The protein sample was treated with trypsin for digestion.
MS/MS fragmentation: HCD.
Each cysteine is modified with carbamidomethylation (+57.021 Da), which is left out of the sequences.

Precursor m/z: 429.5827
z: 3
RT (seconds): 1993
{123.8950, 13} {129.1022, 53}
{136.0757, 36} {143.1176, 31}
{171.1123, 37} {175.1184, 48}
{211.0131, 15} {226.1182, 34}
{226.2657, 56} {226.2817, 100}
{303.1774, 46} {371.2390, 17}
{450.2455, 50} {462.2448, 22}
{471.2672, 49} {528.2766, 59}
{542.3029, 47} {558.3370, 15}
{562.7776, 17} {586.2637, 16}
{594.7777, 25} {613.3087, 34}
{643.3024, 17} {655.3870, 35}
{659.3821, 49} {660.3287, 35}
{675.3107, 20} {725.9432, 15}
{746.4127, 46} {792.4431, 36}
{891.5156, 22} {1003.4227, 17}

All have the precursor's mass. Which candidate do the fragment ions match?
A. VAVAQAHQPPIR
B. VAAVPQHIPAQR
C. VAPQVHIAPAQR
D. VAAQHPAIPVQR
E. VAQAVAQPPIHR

C (VAPQVHIAPAQR).

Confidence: 0.99
Assigned peaks: 143.1176: a2, 171.1123: b2, 175.1184: y1, 303.1774: y2, 462.2448: PQVH internal, 471.2672: y4, 542.3029: y5, 655.3870: y6, 792.4431: y7, 891.5156: y8